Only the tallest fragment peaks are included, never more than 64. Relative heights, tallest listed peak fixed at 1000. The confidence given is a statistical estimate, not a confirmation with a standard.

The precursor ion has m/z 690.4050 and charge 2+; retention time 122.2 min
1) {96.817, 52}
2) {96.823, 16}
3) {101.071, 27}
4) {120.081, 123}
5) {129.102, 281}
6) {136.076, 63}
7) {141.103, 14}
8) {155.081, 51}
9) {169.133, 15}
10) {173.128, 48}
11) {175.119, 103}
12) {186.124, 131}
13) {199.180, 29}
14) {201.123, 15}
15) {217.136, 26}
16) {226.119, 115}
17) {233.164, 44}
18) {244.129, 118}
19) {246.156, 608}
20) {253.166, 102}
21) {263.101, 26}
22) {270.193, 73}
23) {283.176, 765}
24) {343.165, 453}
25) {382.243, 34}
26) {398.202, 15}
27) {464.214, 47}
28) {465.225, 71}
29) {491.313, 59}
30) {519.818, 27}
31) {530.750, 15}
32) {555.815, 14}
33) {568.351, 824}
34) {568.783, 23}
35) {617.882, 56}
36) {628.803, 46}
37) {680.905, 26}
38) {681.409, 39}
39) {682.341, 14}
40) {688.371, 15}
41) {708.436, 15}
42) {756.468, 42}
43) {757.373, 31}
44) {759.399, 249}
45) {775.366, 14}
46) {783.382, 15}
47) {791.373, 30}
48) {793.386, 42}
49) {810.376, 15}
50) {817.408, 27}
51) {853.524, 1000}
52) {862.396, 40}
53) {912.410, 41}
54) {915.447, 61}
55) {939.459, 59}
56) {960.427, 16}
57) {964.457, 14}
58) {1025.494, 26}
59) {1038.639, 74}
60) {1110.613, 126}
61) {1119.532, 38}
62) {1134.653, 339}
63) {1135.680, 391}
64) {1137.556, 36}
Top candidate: IRPVLETLPDAR - probable
Molecular formula: C61H106N18O18; Mass error: +1.6 ppm; Intensity explained: 19%; Cleavages seen: 4 of 11; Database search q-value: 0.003; Precursor neutral mass: 1378.795 Da; Stretches of unproven order: I1-R2, P3-E6, T7-D10
Peak labels: 175.12: y1, 246.16: y2, 253.17: b2-NH3, 270.19: b2, 555.82: y10²⁺, 708.44: b6, 1110.61: y10, 1134.65: b10

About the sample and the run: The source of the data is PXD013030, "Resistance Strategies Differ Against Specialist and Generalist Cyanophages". Recorded for this sample: organism: Synechococcus; treatment: uninfected. The protein sample was treated with trypsin for digestion. Data were collected with HCD fragmentation on Q Exactive.